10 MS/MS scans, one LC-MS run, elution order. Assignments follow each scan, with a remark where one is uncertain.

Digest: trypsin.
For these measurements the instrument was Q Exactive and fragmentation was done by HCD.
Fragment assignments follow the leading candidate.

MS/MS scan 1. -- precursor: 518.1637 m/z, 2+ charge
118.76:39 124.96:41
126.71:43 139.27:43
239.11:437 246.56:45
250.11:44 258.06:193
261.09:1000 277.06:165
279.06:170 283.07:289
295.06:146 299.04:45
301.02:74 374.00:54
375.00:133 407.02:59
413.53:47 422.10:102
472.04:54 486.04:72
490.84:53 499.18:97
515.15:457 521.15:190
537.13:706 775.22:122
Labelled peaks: -
Likeliest peptide: unknown

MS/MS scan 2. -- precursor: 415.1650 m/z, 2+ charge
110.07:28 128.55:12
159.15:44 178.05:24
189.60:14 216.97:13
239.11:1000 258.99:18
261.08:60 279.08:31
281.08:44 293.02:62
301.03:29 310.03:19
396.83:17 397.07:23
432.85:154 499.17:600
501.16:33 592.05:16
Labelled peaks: -
Likeliest peptide: no peptide assigned

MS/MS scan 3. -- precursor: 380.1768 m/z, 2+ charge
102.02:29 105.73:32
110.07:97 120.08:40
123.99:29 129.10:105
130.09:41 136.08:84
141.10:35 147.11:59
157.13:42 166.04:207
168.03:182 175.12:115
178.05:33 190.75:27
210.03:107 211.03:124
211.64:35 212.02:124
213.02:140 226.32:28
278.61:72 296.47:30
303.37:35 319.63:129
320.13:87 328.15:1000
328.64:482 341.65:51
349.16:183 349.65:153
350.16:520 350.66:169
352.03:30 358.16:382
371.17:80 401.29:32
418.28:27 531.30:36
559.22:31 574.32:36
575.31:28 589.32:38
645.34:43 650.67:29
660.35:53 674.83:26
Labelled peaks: -
Likeliest peptide: not identified

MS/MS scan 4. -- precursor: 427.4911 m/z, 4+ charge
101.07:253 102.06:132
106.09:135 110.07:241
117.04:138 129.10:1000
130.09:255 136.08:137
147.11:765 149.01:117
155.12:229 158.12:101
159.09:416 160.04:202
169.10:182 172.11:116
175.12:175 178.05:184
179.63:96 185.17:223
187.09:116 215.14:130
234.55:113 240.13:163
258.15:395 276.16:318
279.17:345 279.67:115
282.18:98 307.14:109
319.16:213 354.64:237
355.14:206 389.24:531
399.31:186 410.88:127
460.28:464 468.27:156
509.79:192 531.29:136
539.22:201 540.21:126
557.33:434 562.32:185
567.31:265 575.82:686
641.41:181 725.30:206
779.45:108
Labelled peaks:
- 147.11: y(1)
- 276.16: y(2)
- 389.24: y(3)
- 460.28: y(4)
- 557.33: y(5)
- 279.17: y(5) 2+
- 468.27: b(8) 2+
- 575.82: b(10) 2+
- 129.10: y(1)-H2O
- 130.09: y(1)-NH3
- 258.15: y(2)-H2O
- 509.79: b(9)-H2O 2+
- 567.31: b(10)-NH3 2+
- 169.10: int(PA)
- 282.18: int(PAL)
- 102.06: immonium E
- 110.07: immonium H
Likeliest peptide: KAIKDHLETNPALEK (prob. 90%)

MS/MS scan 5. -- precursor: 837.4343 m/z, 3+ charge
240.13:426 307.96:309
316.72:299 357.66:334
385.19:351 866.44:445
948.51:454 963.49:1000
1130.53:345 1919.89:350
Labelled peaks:
- 385.19: y(7) 2+
- 866.44: y(8)
- 963.49: y(9)
- 948.51: b(11)
- 240.13: b(5)-NH3 2+
Likeliest peptide: AQAKPAAAPAAPAAATSTPPPPNNEAK (prob. 60%)

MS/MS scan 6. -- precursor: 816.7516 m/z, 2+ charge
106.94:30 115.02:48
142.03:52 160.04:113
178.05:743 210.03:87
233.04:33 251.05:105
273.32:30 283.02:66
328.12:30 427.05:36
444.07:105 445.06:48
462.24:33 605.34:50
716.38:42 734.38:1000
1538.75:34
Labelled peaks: -
Likeliest peptide: unassigned

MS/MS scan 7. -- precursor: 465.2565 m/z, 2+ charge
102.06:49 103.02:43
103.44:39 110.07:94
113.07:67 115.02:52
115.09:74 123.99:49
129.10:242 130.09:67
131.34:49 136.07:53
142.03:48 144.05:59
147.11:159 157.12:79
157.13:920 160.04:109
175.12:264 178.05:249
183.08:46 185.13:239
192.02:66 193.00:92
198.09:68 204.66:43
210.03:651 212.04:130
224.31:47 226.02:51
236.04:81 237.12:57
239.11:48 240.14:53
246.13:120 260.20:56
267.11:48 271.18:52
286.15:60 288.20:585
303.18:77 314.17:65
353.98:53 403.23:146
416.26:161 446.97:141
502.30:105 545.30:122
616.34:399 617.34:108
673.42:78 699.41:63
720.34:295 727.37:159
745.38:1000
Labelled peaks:
- 175.12: y(1)
- 303.18: y(2)
- 416.26: y(3)
- 545.30: y(4)
- 616.34: y(5)
- 745.38: y(6)
- 185.13: b(2)
- 314.17: b(3)
- 286.15: y(2)-NH3
- 727.37: y(6)-H2O
- 157.13: a(2)
- 102.06: immonium E
Likeliest peptide: AIEAEIQR (prob. 70%) / AIEAELQR (prob. 25%)
These differ only by I and L, which have the same mass.

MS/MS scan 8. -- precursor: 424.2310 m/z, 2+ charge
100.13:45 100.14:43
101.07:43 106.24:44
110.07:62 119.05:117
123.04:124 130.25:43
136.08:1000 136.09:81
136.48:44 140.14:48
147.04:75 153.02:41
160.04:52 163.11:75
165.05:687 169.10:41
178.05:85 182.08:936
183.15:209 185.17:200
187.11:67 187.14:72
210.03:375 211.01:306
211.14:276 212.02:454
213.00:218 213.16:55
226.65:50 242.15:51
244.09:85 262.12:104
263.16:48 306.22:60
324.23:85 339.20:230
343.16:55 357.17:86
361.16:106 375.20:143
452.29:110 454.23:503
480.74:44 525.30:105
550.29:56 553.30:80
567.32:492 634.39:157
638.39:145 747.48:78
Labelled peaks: -
Likeliest peptide: no confident match

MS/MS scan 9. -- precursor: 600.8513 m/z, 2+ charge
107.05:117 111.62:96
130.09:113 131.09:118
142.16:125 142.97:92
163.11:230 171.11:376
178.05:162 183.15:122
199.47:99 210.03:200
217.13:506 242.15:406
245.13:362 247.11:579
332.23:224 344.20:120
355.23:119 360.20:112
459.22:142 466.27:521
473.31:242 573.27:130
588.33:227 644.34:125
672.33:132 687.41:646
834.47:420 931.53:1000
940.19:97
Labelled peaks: -
Likeliest peptide: not identified

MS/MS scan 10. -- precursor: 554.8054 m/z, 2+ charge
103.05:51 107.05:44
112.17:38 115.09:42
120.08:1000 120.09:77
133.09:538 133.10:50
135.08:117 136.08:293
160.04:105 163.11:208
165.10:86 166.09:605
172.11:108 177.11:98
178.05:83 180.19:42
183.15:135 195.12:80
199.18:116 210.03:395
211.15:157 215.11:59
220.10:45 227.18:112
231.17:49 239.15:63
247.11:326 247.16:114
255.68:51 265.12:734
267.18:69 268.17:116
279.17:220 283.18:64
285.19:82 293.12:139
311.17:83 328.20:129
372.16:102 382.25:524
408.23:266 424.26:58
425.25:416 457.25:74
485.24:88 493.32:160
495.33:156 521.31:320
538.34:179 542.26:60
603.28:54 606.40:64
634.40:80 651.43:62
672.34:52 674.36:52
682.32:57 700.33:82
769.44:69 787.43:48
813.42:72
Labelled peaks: -
Likeliest peptide: none found